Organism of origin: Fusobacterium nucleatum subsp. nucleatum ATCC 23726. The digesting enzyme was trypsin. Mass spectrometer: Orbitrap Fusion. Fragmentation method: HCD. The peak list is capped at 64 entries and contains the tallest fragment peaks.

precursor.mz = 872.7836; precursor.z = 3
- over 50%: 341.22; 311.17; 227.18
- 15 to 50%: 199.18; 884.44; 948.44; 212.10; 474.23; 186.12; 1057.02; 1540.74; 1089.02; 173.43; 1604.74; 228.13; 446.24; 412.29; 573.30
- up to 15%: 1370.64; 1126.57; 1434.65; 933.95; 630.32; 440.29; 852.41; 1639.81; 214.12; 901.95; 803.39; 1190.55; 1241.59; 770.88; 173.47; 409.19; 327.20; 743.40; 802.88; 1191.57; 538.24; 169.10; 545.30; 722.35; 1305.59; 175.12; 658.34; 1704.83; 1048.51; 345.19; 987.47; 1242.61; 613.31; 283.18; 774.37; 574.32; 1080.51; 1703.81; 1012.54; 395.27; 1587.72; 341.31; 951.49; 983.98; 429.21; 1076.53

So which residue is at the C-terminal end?
Residue: arginine (R).

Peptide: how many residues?
23 residues long.

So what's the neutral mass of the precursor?
Evaluating 3 × (m/z − 1.00728) gives 2615.329 Da.

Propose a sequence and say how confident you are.
- ILNVPNVYVGIEDNKPEAIESM[Oxidation]R: 0.99

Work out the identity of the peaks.
175.12 (y1), 186.12 (int NV-CO), 199.18 (a2), 212.10 (int PN), 214.12 (int NV), 227.18 (b2), 228.13 (int LN), 311.17 (int NVP), 327.20 (int LNV), 341.22 (b3), 345.19 (y3-CH4SO), 409.19 (y3), 412.29 (a4), 440.29 (b4), 474.23 (int PNVY), 538.24 (y4), 573.30 (int PNVYV), 630.32 (int PNVYVG), 722.35 (y6), 770.88 (y14-CH4SO^2), 774.37 (y13^2), 802.88 (y14^2), 803.39 (y14^2 13C), 852.41 (y15^2), 884.44 (y8-CH4SO), 901.95 (y16-CH4SO^2), 933.95 (y16^2), 948.44 (y8), 1012.54 (y9-CH4SO), 1076.53 (y9), 1080.51 (y19-NH3^2), 1089.02 (y19^2), 1305.59 (y11), 1434.65 (y12), 1587.72 (y14-NH3), 1604.74 (y14), 1703.81 (y15)